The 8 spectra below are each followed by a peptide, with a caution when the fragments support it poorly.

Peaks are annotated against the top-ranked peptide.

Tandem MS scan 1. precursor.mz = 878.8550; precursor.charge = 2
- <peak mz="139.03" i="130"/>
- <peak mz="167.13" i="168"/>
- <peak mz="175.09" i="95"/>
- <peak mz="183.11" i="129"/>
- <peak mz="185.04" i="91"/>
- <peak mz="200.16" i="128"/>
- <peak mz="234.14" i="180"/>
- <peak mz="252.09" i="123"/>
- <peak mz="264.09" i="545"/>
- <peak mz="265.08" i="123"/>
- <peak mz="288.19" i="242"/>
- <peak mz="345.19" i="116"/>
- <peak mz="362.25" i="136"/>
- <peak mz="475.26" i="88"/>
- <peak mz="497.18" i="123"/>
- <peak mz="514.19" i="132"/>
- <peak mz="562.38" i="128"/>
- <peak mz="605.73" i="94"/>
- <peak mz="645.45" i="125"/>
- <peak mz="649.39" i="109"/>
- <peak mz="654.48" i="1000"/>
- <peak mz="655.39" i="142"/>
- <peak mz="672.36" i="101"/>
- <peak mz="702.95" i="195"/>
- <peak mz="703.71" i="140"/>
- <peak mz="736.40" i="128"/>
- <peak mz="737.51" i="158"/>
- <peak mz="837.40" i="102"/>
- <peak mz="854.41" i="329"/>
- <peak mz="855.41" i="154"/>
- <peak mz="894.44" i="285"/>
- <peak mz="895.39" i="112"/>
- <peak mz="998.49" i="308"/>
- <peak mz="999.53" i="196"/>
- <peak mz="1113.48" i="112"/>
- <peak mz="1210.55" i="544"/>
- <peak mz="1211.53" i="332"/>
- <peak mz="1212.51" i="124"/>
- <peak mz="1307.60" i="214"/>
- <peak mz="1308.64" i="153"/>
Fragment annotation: 183.11 (b2-NH3), 200.16 (b2), 234.14 (y2), 345.19 (y3-NH3), 362.25 (y3), 475.26 (y4), 562.38 (y5), 645.45 (y12++), 649.39 (y6), 736.40 (y7), 837.40 (y8), 894.44 (y9), 895.39 (y9 isotope)
Best candidate: AQS[Phospho]TDS[Phospho]LGTSSSLQSK
Estimated probability: 0.60
Close rivals: AQST[Phospho]DS[Phospho]LGTSSSLQSK (prob. 0.20); AQS[Phospho]T[Phospho]DSLGTSSSLQSK (prob. 0.15)
The site of the modification is ambiguous.
Organism: Mus musculus

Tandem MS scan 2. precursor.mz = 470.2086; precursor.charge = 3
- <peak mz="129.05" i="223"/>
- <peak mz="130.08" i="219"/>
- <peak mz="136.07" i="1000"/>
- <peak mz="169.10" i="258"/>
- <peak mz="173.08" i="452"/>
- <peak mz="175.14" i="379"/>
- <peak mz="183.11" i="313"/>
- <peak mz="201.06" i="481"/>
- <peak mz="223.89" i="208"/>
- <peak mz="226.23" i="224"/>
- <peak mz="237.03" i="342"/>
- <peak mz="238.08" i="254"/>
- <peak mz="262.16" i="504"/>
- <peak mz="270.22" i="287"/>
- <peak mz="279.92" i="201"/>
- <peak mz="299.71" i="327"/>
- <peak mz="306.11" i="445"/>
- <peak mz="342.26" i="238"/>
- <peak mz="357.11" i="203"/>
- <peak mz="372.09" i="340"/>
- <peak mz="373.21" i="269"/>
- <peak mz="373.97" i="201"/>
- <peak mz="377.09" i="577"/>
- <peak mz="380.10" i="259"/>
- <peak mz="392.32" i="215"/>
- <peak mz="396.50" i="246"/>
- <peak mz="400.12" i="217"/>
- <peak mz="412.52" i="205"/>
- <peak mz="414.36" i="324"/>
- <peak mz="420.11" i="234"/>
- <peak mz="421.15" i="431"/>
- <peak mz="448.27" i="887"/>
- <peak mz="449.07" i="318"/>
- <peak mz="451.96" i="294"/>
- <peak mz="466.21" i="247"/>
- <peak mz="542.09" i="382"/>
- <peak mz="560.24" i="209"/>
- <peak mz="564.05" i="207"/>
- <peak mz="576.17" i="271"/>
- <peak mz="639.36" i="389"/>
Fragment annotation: 175.14 (y1), 201.06 (a2), 262.16 (y2), 448.27 (y4), 466.21 (b5-H3PO4), 564.05 (b5), 576.17 (y5)
Best candidate: EVS[Phospho]PAPATQGESR
Estimated probability: 0.95
Organism: Mus musculus

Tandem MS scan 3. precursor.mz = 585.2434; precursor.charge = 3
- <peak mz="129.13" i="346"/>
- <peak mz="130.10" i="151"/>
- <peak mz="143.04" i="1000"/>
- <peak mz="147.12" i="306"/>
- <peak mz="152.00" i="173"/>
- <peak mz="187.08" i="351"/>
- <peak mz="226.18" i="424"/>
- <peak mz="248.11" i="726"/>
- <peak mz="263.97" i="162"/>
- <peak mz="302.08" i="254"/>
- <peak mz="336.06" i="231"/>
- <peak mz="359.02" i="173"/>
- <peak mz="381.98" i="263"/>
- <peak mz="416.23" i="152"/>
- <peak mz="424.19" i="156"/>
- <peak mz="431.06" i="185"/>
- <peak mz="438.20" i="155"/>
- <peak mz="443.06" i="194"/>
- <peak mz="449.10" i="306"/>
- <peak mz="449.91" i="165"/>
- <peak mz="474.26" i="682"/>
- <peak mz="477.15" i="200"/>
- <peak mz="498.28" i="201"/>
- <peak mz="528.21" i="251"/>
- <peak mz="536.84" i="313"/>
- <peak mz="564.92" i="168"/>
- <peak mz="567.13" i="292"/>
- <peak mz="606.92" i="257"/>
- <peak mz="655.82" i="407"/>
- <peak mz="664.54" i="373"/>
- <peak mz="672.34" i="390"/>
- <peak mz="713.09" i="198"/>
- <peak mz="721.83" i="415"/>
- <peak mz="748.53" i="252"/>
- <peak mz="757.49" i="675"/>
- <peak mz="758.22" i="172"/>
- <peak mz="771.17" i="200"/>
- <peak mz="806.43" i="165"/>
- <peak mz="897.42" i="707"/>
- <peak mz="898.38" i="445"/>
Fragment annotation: 129.13 (y1-H2O), 143.04 (b2), 147.12 (y1), 248.11 (y2), 302.08 (y5++), 474.26 (y4), 498.28 (y8++), 567.13 (b11-H2O++), 606.92 (y11-H3PO4++), 655.82 (y11++), 664.54 (y12-H3PO4++), 672.34 (y6-H3PO4), 713.09 (y12++), 721.83 (y13-H3PO4++), 757.49 (y14-H3PO4++), 771.17 (y13++), 806.43 (y14++), 898.38 (y7)
Best candidate: AAADDGEEPKS[Phospho]EPETK
Estimated probability: 0.99
Organism: Mus musculus

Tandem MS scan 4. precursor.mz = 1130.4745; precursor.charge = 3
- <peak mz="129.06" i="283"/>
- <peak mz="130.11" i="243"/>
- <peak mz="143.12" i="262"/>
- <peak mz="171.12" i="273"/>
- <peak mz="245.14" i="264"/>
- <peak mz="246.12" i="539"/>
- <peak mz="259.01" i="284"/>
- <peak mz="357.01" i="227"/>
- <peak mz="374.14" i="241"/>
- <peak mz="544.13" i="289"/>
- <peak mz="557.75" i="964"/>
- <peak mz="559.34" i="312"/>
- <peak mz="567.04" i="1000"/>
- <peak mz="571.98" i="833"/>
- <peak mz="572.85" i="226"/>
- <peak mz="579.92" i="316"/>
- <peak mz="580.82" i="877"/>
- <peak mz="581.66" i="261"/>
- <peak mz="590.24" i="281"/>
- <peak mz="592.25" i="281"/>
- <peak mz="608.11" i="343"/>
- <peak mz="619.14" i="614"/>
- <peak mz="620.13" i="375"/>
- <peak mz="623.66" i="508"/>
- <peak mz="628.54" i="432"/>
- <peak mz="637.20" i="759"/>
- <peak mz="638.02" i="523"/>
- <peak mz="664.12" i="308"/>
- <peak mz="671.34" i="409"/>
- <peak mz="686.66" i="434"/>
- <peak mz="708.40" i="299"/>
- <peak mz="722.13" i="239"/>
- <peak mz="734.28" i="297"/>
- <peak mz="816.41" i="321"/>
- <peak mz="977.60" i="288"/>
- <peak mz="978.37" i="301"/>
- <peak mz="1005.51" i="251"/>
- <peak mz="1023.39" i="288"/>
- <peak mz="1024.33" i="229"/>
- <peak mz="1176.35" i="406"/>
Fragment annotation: no assignments
Best candidate: no reliable match

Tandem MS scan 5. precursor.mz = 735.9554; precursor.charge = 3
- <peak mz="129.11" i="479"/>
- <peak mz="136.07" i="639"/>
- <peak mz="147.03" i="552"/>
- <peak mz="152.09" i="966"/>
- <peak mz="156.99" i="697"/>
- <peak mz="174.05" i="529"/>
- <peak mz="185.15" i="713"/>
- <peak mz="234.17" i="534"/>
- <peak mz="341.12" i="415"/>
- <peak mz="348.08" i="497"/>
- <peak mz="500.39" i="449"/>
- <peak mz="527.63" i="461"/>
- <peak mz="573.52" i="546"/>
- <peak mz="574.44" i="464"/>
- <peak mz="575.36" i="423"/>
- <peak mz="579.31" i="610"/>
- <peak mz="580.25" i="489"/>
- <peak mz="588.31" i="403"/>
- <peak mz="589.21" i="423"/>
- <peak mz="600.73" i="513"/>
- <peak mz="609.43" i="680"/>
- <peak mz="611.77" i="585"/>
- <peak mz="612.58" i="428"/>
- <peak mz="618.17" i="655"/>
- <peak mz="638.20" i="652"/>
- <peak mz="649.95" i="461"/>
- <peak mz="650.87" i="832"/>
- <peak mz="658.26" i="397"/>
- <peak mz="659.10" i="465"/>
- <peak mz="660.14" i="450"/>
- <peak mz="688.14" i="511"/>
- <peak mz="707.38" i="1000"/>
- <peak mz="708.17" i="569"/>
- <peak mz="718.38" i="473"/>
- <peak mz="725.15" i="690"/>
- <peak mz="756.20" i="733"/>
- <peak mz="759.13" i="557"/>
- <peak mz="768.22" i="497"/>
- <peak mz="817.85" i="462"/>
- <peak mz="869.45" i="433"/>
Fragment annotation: no assignments
Best candidate: no confident match

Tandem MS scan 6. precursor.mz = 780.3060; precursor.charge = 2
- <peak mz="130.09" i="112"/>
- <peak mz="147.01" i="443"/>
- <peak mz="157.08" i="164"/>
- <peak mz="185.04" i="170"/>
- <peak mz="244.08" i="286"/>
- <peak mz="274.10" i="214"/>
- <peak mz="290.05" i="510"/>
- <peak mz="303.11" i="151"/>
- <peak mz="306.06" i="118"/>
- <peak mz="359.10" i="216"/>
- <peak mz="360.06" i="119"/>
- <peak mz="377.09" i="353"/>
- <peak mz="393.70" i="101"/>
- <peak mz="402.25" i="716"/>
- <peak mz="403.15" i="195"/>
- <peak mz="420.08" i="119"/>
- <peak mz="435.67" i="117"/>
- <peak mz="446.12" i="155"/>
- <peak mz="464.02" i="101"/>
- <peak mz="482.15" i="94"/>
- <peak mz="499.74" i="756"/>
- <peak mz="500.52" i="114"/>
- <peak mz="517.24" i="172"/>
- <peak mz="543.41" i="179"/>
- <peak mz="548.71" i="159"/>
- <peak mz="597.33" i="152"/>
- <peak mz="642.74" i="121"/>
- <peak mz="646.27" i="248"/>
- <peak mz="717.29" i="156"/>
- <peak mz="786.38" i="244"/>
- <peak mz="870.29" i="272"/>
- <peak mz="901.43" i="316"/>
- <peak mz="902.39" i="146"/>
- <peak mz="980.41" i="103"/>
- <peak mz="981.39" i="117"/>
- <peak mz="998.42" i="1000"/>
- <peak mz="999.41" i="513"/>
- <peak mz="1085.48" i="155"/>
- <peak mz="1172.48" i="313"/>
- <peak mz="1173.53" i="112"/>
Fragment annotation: no assignments
Best candidate: no confident match

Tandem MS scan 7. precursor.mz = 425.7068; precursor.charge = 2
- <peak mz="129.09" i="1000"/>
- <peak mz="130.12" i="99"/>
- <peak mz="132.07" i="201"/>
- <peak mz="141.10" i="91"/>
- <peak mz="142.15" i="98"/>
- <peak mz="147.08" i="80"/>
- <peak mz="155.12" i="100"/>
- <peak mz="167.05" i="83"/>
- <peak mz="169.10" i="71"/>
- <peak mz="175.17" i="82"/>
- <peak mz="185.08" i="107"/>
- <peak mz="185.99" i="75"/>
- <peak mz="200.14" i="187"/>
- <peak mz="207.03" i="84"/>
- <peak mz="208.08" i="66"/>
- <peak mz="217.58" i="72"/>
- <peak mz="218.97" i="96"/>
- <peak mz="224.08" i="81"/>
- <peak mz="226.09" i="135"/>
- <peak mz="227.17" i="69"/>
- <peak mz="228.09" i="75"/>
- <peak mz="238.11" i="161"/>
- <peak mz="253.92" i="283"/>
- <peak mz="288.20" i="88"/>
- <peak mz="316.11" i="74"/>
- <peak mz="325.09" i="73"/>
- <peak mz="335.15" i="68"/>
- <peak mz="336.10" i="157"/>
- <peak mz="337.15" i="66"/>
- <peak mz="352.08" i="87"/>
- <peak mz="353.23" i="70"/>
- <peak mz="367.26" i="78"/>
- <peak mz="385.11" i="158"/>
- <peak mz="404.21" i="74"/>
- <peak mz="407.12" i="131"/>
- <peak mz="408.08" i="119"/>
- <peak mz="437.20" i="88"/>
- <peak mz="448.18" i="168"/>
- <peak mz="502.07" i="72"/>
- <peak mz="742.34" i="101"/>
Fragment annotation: 132.07 (y1), 200.14 (b2), 218.97 (y2), 316.11 (y3), 385.11 (y4-H3PO4), 437.20 (b5-H3PO4)
Best candidate: AKPAS[Phospho]PSL
Estimated probability: 0.95
Organism: Mus musculus

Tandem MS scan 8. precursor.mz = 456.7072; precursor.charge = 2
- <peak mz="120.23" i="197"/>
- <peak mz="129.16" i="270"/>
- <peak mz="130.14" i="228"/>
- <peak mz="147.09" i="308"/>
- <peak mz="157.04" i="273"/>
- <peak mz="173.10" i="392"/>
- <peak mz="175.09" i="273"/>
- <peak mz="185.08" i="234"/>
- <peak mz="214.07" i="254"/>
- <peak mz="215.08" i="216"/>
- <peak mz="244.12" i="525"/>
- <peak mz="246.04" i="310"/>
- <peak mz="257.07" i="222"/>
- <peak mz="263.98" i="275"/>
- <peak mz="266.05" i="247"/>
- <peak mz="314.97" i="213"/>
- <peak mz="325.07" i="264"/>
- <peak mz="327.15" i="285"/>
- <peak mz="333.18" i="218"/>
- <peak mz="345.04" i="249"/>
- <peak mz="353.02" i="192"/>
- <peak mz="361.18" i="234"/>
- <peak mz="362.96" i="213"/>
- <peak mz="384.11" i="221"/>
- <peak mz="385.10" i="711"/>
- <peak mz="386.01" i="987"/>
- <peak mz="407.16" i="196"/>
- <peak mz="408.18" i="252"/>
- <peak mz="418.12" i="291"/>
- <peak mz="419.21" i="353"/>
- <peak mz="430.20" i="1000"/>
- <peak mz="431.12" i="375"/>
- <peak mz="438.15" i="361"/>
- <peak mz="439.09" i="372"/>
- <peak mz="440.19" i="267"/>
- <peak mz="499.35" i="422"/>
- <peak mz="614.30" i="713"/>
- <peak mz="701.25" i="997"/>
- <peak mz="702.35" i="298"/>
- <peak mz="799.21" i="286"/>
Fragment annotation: 129.16 (y1-H2O), 147.09 (y1), 173.10 (a2), 246.04 (y2), 333.18 (y3), 385.10 (b4-H3PO4), 430.20 (y4), 431.12 (y4 isotope), 499.35 (y5-H3PO4), 614.30 (y6-H3PO4), 701.25 (y7-H3PO4), 702.35 (y7-H3PO4 isotope), 799.21 (y7)
Best candidate: LSDS[Phospho]PSVK
Estimated probability: 0.90
Close rivals: LS[Phospho]DSPSVK (prob. 0.10)
The site of the modification is ambiguous.
Organism: Mus musculus

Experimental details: Sampled organism(s): Mus musculus. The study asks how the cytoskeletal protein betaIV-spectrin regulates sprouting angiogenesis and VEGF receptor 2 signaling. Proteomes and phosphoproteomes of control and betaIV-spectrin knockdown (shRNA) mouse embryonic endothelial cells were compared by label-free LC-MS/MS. Instrument used: Orbitrap Fusion Lumos. Fragment m/z values are accurate only to about 0.5.